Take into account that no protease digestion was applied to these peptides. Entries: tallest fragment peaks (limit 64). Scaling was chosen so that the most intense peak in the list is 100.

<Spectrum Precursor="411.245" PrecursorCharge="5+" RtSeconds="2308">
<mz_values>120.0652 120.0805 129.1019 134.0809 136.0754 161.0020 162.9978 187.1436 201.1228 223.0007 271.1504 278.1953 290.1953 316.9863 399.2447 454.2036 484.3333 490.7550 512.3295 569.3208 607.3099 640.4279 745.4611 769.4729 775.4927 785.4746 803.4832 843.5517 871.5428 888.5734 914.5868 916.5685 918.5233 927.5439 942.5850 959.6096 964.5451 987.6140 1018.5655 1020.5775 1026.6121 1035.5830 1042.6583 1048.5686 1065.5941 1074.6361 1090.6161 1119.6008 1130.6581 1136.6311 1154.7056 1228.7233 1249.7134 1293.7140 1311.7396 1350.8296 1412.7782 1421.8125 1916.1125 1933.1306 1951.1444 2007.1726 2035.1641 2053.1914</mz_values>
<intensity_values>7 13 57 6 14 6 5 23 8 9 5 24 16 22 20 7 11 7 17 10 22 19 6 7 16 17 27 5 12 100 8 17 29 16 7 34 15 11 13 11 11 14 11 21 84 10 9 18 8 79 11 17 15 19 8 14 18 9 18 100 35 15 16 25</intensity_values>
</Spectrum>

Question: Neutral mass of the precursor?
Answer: The value is 2051.189 Da, the product of (m/z − 1.00728) and 5.

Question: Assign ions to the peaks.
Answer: y1 +T 120.0652, y7 918.5233, y8 +F 1065.5941, y9 +A 1136.6311, y10 +L 1249.7134, y11 +Y 1412.7782, b2 +RN 271.1504, b3 +K 399.2447, b4 +L 512.3295, b5 +K 640.4279, b6 +Y 803.4832, b7 +L 916.5685, b8 +A 987.6140, b15 1933.1306, y8-NH3 1048.5686, y9-NH3 1119.6008, b6-H2O 785.4746, b15-NH3 1916.1125, a4 484.3333, a6 775.4927, a7 888.5734, a8 959.6096, imm. F 120.0805, imm. Y 136.0754

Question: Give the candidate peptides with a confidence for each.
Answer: {"RNKLKYLAFLRKRMNT": "99%"}

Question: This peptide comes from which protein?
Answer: Large ribosomal subunit protein uL13 (RPL13A, Q3SZ90), residues 49 to 64; the same sequence is also encoded elsewhere (other genes: 1).

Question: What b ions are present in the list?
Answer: b2, b3, b4, b5, b6, b7, b8 and b15.

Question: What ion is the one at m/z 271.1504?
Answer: At m/z 271.1504 the ion is b2, which denotes the first 2 residues (RN), charge 1+.

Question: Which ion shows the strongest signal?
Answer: The ion at m/z 1933.1306 is b15, corresponding to the first 15 residues (RNKLKYLAFLRKRMN), charge 1+.